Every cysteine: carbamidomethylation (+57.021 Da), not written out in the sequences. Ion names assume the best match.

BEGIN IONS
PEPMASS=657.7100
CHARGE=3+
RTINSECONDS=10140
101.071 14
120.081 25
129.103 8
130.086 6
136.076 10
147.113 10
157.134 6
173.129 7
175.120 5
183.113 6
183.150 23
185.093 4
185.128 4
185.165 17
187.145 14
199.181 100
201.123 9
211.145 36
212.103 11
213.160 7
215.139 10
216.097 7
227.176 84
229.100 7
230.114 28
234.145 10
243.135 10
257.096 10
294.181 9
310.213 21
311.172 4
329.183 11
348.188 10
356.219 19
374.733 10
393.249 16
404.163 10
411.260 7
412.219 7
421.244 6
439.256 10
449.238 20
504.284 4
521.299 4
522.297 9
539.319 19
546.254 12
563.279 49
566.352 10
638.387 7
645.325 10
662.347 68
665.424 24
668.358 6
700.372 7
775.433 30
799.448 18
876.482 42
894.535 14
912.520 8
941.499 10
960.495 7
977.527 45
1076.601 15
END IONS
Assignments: 199.181 (a2) | 227.176 (b2) | 662.347 (y6) | 563.279 (y5) | 977.527 (y9) | 876.482 (y8) | 211.145 (int(PL)) | 775.433 (y7) | 230.114 (int(TQ)) | 665.424 (b6) | 183.150 (int(PL-CO)) | 310.213 (int(PLV)) | 449.238 (y4) | 356.219 (b3) | 539.319 (int(PLVTQ)) | 799.448 (y15-NH3++) | 185.165 (int(LV-CO)) | 1076.601 (y10) | 187.145 (int(TL-CO)) | 101.071 (immonium Q) | 894.535 (b8) | 546.254 (y5-NH3) | 212.103 (int(TQ-H2O)) | 329.183 (int(VTQ)) | 147.113 (y1) | 645.325 (y6-NH3) | 234.145 (y2) | 439.256 (int(EPLV)) | 348.188 (y3) | 566.352 (b5) | 243.135 (int(LE)) | 215.139 (int(TL)) | 201.123 (int(VT)) | 129.103 (y1-H2O) | 213.160 (int(LV)) | 960.495 (y9-NH3) | 173.129 (int(VT-CO)) | 638.387 (int(PLVTQV)) | 216.097 (int(NT)) | 411.260 (int(PLVT)) | 130.086 (y1-NH3) | 183.113 (int(VT-H2O)) | 311.172 (int(VTQ-H2O))
Call: LLEPLVTQVTTLVNTNSK as its M+1 isotope (confidence 0.90)
Modifications: none
Molecular formula: C87H152N22O29
Calculated monoisotopic mass: 1969.1096 Da
Share of listed intensity explained: 83%
Bond coverage: 14 of 17
Observed mass: 1970.108 Da (M+1 peak)

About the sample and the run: The sample material stems from Homo sapiens. Conditions of this sample: material: prostate tissue, formalin-fixed paraffin-embedded; method: Super-SILAC spike-in standard, SAX fractionation, Q Exactive; extract: whole cell protein extract, FASP digest. The protein sample was treated with trypsin for digestion. Ion dissociation was performed by HCD.